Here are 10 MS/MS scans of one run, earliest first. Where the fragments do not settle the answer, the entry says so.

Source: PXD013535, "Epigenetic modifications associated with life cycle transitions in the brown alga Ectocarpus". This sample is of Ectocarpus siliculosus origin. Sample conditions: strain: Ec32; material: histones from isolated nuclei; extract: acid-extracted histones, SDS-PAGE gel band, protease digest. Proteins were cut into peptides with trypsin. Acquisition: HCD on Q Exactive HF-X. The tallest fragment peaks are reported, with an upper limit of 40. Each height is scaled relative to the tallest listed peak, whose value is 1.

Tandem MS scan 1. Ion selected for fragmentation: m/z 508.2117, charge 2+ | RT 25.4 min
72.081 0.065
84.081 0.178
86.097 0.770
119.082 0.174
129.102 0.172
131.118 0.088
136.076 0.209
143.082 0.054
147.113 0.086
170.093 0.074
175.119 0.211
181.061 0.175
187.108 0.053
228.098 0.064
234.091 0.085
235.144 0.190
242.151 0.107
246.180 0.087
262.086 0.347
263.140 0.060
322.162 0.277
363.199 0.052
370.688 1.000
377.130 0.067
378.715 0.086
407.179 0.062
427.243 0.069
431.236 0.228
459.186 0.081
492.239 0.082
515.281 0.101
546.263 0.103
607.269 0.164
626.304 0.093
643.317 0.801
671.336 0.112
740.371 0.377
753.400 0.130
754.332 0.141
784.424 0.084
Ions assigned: y1 +R = 175.12 | y3 +TS = 363.20 | y4 +E = 492.24 | y5 +D = 607.27 | y6 +F = 754.33 | b2 +NM[Oxidation] = 262.09 | a2 = 234.09
Shortlist:
* NM[Oxidation]FDETSR: highly likely
Modified residues: oxidation on M2; Monoisotopic mass: 1014.4077 Da; Measured neutral mass: 1014.409 Da; Order not shown by the fragments: N1-M2, T6-S7

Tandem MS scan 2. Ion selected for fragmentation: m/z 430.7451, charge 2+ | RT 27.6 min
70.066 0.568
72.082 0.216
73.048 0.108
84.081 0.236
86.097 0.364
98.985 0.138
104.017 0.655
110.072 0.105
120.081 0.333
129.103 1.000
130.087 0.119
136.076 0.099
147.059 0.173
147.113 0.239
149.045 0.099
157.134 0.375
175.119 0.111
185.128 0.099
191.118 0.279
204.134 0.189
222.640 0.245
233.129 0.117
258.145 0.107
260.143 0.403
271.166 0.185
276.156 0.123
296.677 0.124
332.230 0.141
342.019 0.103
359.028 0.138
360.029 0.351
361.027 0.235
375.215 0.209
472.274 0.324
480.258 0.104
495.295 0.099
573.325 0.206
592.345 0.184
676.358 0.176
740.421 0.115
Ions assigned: y1 +R = 175.12 | y6 = 676.36 | b2 +AI = 185.13 | a2 = 157.13 | imm(V) = 72.08 | imm(L/I) = 86.10
Shortlist:
* AITEVTAR: highly likely
Modified residues: none; Monoisotopic mass: 859.4763 Da; Measured neutral mass: 859.476 Da; Order not shown by the fragments: A1-I2, T3-A7
Further peaks fit a co-eluting peptide: AFRPPEPYKGK (3+), giving y1 = 147.11 | y2 = 204.13 | y3 = 332.23 | b3 = 375.22 | y4 = 495.30 | y5 = 592.35

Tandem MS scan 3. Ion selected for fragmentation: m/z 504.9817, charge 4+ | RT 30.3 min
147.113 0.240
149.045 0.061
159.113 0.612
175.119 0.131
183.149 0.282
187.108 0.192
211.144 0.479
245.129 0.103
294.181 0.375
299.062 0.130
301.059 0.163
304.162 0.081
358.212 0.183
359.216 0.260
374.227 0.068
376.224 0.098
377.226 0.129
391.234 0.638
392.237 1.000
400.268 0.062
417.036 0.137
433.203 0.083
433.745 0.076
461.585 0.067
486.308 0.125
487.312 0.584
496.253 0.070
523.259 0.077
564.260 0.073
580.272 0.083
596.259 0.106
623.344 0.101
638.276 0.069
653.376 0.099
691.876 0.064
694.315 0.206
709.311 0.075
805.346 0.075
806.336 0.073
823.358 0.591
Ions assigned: y1 +K = 147.11 | y11(2+) = 596.26 | y11-CH4SO(2+) = 564.26 | b5-H2O = 523.26 | b6-H2O = 638.28 | b7-H2O = 709.31 | b16-NH3(2+) = 806.34
Shortlist:
* EGKPEDAVAM[Oxidation]GHDAGM[Oxidation]ELK: about even
Measured neutral mass: 2015.898 Da

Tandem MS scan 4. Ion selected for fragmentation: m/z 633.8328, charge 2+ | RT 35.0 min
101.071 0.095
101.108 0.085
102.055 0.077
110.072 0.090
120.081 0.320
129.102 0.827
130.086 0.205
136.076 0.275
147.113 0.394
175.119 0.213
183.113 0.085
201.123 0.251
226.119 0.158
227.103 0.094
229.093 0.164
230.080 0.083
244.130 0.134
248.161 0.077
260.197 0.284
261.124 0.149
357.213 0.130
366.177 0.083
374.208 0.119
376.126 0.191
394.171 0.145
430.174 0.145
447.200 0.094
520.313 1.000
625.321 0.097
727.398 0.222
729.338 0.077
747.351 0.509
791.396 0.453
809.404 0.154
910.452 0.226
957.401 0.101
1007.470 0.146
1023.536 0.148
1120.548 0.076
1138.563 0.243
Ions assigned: y1 +K = 147.11 | y2 +L = 260.20 | y4 +PY = 520.31 | y7 +SSD = 809.40 | y8 +T = 910.45 | y9 +L = 1023.54 | y10 +D = 1138.56 | b2 +KD = 244.13 | b3 +L = 357.21 | b7 = 747.35 | b9 +PY = 1007.47 | b10 +L = 1120.55 | y1-H2O = 129.10 | y1-NH3 = 130.09 | y7-H2O = 791.40 | b2-H2O = 226.12 | b2-NH3 = 227.10 | b7-H2O = 729.34 | a1 = 101.11 | p-NH3(2+) = 625.32 | int(PY) = 261.12 | int(PYL) = 374.21 | imm(Y) = 136.08
Shortlist:
* KDLTSSDPYLK: almost certain
Modified residues: none; Monoisotopic mass: 1265.6503 Da; Measured neutral mass: 1265.651 Da; Order not shown by the fragments: S5-D7, P8-Y9

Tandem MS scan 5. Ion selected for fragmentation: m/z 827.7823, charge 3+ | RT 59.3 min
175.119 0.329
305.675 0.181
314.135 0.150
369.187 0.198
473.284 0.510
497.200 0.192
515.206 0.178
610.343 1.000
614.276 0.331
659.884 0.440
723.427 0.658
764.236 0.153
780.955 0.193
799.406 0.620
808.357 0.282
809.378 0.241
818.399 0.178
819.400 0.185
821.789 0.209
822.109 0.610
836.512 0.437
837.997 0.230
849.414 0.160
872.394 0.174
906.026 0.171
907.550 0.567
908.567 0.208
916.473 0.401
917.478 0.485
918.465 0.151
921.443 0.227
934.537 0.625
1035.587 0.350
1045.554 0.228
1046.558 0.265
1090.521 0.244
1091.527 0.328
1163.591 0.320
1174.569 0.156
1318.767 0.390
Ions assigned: y1 +R = 175.12 | y4 +GLQ = 473.28 | y5 +H = 610.34 | y5(2+) = 305.68 | y6 +I = 723.43 | y7 +L = 836.51 | y8 +A = 907.55 | y12 = 1318.77 | y12(2+) = 659.88 | y14(2+) +NK = 780.96 | y16(2+) +HL = 906.03 | y17(2+) +G = 934.54 | b3 +[Gln->pyro-Glu]-QTT = 314.14 | b5 +SN = 515.21 | b6 +V = 614.28 | b8 +GH = 808.36 | b9 +L = 921.44 | b11 +NK = 1163.59 | b5-H2O = 497.20 | p-NH3(3+) = 822.11
Shortlist:
* [Gln->pyro-Glu]-QTTSNVGHLNKPSVQALIHGLQR: almost certain
Modified residues: cyclisation to pyroglutamate on the N-terminus; Monoisotopic mass: 2480.3248 Da; Measured neutral mass: 2480.325 Da; Order not shown by the fragments: Q1-T3, S4-N5, N10-K11, P12-Q15, G20-Q22

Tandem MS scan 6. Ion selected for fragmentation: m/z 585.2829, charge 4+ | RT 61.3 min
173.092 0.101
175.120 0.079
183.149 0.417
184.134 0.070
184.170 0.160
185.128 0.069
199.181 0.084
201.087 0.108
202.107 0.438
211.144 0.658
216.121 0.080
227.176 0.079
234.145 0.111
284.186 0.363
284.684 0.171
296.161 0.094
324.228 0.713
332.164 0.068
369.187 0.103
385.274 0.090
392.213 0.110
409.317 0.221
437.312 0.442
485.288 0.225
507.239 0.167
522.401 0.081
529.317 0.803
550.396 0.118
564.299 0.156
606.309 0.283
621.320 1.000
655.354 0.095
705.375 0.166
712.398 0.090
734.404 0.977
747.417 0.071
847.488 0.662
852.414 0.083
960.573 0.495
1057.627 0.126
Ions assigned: y2 +SK = 234.15 | y4 +GT = 392.21 | y5 +D = 507.24 | y6 +V = 606.31 | y7 +V = 705.38 | y8 +M[Oxidation] = 852.41 | b2 +EA = 201.09 | b3-H2O = 296.16 | a2 = 173.09
Shortlist:
* EALMTTVHAMTATQM[Oxidation]VVDGTSK: more likely than not
* EALMTTVHAM[Oxidation]TATQMVVDGTSK: less likely
* EALM[Oxidation]TTVHAMTATQMVVDGTSK: less likely
Measured neutral mass: 2337.102 Da
Further peaks fit a co-eluting peptide: LPLLIGGATTSK (2+), giving b2 = 211.14 | b3 = 324.23 | b4 = 437.31 | b5 = 550.40 | y6 = 564.30 | y7 = 621.32 | y8 = 734.40 | y9 = 847.49 | y10 = 960.57 | y11 = 1057.63

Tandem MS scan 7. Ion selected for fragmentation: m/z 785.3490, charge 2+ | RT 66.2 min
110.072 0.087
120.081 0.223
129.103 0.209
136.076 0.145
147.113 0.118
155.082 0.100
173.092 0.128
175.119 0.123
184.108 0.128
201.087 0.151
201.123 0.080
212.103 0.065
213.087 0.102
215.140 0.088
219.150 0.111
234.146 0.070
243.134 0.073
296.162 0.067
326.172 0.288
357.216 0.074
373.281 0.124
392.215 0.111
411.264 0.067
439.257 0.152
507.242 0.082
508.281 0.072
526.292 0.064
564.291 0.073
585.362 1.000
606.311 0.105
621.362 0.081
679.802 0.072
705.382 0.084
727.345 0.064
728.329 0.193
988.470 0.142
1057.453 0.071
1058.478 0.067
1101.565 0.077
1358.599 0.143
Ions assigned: y1 +R = 175.12 | y4 +FQN = 564.29 | y8 = 1057.45 | y11 +PGF = 1358.60 | y11(2+) = 679.80 | y12(2+) +P = 728.33 | b2 +NP = 212.10 | a2 = 184.11 | imm(F) = 120.08
Shortlist:
* NPPGFAFC[Carbamidomethyl]DFQNR: highly likely
Modified residues: carbamidomethylation on C8; Monoisotopic mass: 1568.6830 Da; Measured neutral mass: 1568.683 Da; Order not shown by the fragments: P3-F5, A6-D9, F10-N12
Further peaks fit a co-eluting peptide: EALM[Oxidation]TTVHAM[Oxidation]TATQMVVDGTSK (3+), giving y1 = 147.11 | b2 = 201.09 | y2 = 234.15 | y4 = 392.22 | y5 = 507.24 | y6 = 606.31 | y7 = 705.38

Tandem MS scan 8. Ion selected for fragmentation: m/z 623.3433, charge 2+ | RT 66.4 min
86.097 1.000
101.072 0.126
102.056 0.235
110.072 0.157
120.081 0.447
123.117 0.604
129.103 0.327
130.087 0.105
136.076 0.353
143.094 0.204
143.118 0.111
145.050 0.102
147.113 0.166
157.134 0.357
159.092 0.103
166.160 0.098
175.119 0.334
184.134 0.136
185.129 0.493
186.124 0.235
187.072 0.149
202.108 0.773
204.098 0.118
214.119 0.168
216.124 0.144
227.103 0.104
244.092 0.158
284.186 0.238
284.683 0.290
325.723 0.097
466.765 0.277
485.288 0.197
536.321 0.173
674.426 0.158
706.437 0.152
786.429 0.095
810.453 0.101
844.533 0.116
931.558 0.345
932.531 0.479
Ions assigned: y1 +R = 175.12 | y4 +FLT = 536.32 | y8 = 932.53 | y8(2+) = 466.77 | b2 +LA = 185.13 | a2 = 157.13 | imm(L/I) = 86.10 | imm(E) = 102.06 | imm(F) = 120.08
Shortlist:
* LAEPEGIFLTR: almost certain
Modified residues: none; Monoisotopic mass: 1244.6765 Da; Measured neutral mass: 1244.672 Da; Order not shown by the fragments: L1-A2, P4-I7, F8-T10

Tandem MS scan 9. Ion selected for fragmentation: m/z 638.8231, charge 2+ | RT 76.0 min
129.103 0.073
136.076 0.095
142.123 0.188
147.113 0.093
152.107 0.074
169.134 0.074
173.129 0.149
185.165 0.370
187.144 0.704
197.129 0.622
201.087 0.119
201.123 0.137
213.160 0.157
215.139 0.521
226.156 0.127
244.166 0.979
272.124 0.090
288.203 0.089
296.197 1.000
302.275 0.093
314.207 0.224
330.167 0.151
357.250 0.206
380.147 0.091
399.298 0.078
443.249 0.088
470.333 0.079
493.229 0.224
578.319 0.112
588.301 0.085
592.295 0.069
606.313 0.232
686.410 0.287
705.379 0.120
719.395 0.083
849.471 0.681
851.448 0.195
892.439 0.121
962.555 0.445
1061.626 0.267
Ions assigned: y2 +LR = 288.20 | y7 = 892.44 | b2 +AE = 201.09 | b3 +A = 272.12
Shortlist:
* AEAINMLMDLR: highly likely
Modified residues: none; Monoisotopic mass: 1275.6315 Da; Measured neutral mass: 1275.632 Da; Order not shown by the fragments: A1-E2, N5-D9, L10-R11
Further peaks fit a co-eluting peptide: LTVIYSELLPK (2+), giving y1 = 147.11 | b2 = 215.14 | y2 = 244.17 | b3 = 314.21 | y3 = 357.25 | y4 = 470.33 | y6 = 686.41 | y7 = 849.47 | y8 = 962.56 | y9 = 1061.63

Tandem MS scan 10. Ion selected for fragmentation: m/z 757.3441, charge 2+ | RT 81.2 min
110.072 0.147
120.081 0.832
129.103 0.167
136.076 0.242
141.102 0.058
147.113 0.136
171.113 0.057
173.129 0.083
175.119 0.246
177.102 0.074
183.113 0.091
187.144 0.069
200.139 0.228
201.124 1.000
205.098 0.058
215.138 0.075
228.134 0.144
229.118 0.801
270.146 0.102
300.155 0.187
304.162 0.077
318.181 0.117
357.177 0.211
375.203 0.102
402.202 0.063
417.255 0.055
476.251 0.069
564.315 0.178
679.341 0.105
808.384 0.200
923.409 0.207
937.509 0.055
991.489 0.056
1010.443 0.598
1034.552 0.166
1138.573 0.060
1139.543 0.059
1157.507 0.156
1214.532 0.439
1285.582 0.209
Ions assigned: y1 +R = 175.12 | y2 +E = 304.16 | y4 +FL = 564.32 | y5 +D = 679.34 | y6 +E = 808.38 | y7 +D = 923.41 | y8 +S = 1010.44 | y9 +F = 1157.51 | y10 +G = 1214.53 | b2 +DL = 229.12 | b3 +A = 300.16 | b4 +G = 357.18 | a2 = 201.12 | int(GF-CO) = 177.10 | int(GF) = 205.10 | imm(F) = 120.08
Shortlist:
* DLAGFSDEDFLER: almost certain
Modified residues: none; Monoisotopic mass: 1512.6733 Da; Measured neutral mass: 1512.674 Da; Order not shown by the fragments: D1-L2, F10-L11